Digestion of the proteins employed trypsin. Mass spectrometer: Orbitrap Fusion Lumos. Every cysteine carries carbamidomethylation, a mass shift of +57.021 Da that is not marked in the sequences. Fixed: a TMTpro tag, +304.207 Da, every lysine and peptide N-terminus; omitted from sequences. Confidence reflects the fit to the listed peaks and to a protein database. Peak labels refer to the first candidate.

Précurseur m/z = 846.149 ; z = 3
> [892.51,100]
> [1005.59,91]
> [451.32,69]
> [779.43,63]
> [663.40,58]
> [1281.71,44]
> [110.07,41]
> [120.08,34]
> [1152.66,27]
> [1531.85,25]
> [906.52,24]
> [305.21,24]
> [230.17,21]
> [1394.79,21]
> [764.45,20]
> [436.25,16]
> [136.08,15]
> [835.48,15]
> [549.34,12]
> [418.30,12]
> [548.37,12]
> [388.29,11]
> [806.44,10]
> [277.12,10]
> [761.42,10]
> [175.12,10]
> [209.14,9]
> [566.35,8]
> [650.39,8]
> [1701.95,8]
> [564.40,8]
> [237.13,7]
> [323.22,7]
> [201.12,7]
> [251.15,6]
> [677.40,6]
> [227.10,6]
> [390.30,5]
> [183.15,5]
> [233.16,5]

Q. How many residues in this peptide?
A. 17 amino acid residues.

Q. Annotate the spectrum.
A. 110.07 H immonium; 120.08 F immonium; 209.14 int(HV-CO); 237.13 int(HV); 251.15 int(LH); 277.12 int(FE); 305.21 cleaved tag; 436.25 b1; 451.32 y1; 549.34 b2; 566.35 y2; 650.39 b3; 663.40 y3; 761.42 b4-H2O; 764.45 y4; 779.43 b4; 835.48 y5; 892.51 b5; 906.52 y6; 1005.59 b6; 1152.66 b7; 1281.71 b8; 1394.79 b9; 1531.85 b10; 1701.95 b12

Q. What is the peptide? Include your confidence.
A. MLTELLFELHVAATPDK 0.99

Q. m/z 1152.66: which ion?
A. m/z: 1152.66 | Ion: b7 | Description: the first 7 residues (MLTELLF), charge 1+

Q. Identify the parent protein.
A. Protein Noxp20 (Fam114a1, Q9D281), residues 369 to 385.

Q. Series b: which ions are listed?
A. b1, b2, b3, b4, b5, b6, b7, b8, b9, b10 and b12.

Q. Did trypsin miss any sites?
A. The peptide contains none.